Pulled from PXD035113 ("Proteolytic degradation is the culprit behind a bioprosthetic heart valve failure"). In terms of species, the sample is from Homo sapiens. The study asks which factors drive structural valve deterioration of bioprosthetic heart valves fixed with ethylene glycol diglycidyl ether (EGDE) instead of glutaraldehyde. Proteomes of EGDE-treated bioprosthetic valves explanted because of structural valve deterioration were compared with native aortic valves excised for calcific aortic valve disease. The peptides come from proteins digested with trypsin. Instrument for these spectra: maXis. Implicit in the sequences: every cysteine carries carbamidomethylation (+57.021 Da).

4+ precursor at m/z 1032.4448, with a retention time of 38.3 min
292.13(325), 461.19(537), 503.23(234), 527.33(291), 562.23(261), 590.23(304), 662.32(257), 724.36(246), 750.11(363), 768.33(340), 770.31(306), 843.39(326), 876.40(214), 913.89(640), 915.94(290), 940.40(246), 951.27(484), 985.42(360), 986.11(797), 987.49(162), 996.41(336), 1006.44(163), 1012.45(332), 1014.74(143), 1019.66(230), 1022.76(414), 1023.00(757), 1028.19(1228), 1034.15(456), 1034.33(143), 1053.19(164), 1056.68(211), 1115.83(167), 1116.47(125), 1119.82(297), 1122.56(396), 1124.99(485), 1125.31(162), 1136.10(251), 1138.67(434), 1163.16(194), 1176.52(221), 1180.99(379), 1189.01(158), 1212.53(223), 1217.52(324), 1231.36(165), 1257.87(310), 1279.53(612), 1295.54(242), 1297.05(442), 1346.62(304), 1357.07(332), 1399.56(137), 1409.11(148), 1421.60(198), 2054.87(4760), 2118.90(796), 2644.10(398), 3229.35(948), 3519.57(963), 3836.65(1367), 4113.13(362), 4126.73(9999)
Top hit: QYWEYQFQHQPSQEECEGSSLSAVFEHFAM[+15.9949]M[+15.9949]QR
Conf.: 0.90
Modifications: oxidation on M30 and oxidation on M31
Elemental formula: C180H252N48O59S3
Calculated monoisotopic mass: 4125.7356 Da
Matched intensity: 45%
Organism: Homo sapiens
Stretches of unproven order: Q1-Y2, W3-Y5, F7-Q8, Q10-P11, S12-Q13, C16-S19, S20-R33
Interpreted peaks: y14++ 843.39 | y18+ 2118.90 | y20++ +EE 1189.01 | y24++ 1409.11 | y25+++ +H 985.42 | y27+ +FQ 3229.35 | y28+++ +Q 1119.82 | b2+ +QY 292.13 | b5+ +WEY 770.31 | b11++ 768.33 | b14++ +SQE 940.40 | b3-NH3+ 461.19 | b4-NH3+ 590.23 | b10-NH3+ 1421.60 | b15-NH3++ 996.41 | precursor-NH3++++ 1028.19 | precursor+ 4126.73